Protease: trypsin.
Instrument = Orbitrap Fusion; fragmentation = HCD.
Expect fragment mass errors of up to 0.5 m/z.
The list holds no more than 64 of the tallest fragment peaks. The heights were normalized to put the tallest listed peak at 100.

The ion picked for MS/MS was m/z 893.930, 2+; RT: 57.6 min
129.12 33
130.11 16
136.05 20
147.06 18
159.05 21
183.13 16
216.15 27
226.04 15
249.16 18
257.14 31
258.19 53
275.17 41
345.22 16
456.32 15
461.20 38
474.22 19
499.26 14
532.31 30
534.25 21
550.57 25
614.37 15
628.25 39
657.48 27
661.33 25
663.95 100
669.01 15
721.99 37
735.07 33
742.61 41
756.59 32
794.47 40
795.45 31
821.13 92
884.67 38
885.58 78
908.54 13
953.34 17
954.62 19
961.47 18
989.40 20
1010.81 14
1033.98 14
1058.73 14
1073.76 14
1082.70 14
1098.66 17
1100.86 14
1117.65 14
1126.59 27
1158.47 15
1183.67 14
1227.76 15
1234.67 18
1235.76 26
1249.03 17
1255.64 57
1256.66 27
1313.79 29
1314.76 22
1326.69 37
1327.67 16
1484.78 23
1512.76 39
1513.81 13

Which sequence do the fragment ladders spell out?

The precursor is at m/z 893.930, its charge is 2+, and its neutral mass is 1785.845 Da.

Stepping through the y ions from the C-terminus, beginning from water plus a proton (19.018):
y1 147.06: +128.04 = K/Q
y2 275.17: +128.11 = K/Q
y3 461.20: +186.03 = W
y4 532.31: +71.11 = A
y5 661.33: +129.02 = E
y7 961.47: +300.14 = a gap that fits H + Y, or N + W (order open)
y8 1117.65: +156.18 = R
y10 1313.79: +196.14 = a gap that fits P + V (order open)
Going from the last y ion to the whole peptide (MH+): 473.06 = residues left unassigned

b-ion ladder, read starting at the N-terminus, from a single proton (1.007):
b2 216.15: +215.14 = a gap that fits K/Q + S, or N + T (order open)
b3 345.22: +129.07 = E
b4 474.22: +129.00 = E
b? 989.40: +515.18 = residues left unassigned
b? 1126.59: +137.19 = H
b? 1255.64: +129.05 = E
b? 1326.69: +71.05 = A
b? 1512.76: +186.07 = W
Final b -> MH+ less water: 256.08 = maybe K/Q + K/Q

Given the precursor mass, the b ion at 989.40 and the y ion at 961.47 break bonds that are 163.01 apart: Y

Reading, N- to C-terminus: [gap 215.14]EE[gap 196.14]RYHEAW(K/Q)(K/Q) (unresolved stretches are given as masses).

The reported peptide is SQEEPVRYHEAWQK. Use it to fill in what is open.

The gap of 215.14 is SQ, calculated 215.091.
The gap of 196.14 is PV, calculated 196.121.
The whole peptide comes to 1785.843 Da, against 1785.845 measured.

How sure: secure, 99%
Ions assigned: 129.12 y1-H2O; 136.05 imm Y; 147.06 y1; 159.05 imm W; 216.15 b2; 257.14 y2-H2O; 275.17 y2; 345.22 b3; 456.32 b4-H2O; 461.20 y3; 474.22 b4; 532.31 y4; 628.25 b10^2; 657.48 y10^2; 661.33 y5; 663.95 b11^2; 721.99 y11^2; 821.13 b13^2; 884.67 precursor-H2O^2; 961.47 y7; 989.40 b8; 1117.65 y8; 1126.59 b9; 1255.64 b10; 1256.66 b10 iso1; 1313.79 y10; 1314.76 y10 iso1; 1326.69 b11; 1327.67 b11 iso1; 1484.78 a12; 1512.76 b12; 1513.81 b12 iso1